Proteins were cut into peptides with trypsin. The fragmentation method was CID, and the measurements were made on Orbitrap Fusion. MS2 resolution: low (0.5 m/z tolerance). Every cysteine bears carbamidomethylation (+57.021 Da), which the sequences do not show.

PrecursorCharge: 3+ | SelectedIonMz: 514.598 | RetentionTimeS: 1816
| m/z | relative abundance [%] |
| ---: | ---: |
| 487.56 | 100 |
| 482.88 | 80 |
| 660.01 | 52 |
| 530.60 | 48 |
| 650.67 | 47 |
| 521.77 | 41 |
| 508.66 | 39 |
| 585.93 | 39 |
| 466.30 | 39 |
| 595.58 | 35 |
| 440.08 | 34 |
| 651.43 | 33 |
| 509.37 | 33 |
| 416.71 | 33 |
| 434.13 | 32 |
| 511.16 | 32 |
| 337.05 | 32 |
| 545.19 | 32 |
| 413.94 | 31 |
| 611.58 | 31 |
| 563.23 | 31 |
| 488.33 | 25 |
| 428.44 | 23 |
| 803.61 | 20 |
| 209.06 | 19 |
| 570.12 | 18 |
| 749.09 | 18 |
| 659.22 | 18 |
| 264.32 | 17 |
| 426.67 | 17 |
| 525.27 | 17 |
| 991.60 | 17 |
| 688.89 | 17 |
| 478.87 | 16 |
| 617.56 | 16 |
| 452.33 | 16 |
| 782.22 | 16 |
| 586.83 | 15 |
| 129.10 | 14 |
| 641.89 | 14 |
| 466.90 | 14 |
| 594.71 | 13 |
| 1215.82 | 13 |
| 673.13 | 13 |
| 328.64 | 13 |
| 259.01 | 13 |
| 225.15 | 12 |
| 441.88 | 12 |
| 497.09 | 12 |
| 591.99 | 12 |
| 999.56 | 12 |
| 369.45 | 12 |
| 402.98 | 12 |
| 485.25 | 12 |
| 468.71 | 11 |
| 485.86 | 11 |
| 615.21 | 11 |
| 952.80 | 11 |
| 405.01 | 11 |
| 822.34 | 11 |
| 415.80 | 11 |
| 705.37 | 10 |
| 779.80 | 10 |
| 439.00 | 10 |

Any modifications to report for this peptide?
Yes, this peptide has cyclisation to pyroglutamate on the N-terminus.

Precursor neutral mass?
The calculation (m/z − 1.00728) × 3 returns 1540.772 Da.

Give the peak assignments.
m/z 416.71: y3
m/z 209.06: y3++
m/z 803.61: y6
m/z 530.60: y8++
m/z 440.08: y10+++
m/z 225.15: b2
m/z 611.58: b5
m/z 466.30: y7++ or b4-NH3
m/z 508.66: parent-H2O+++

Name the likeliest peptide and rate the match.
#1 [Gln->pyro-Glu]-QIEEQKEEEKIR | high

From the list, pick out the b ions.
b2 and b5.

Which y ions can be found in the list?
y3, y6, y8 and y10.

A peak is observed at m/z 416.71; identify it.
Ion: y3. m/z: 416.71. Corresponds to the last 3 residues (KIR), charge 1+.

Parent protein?
Centriole and centriolar satellite protein OFD1 (OFD1, O75665), residues 872 to 883.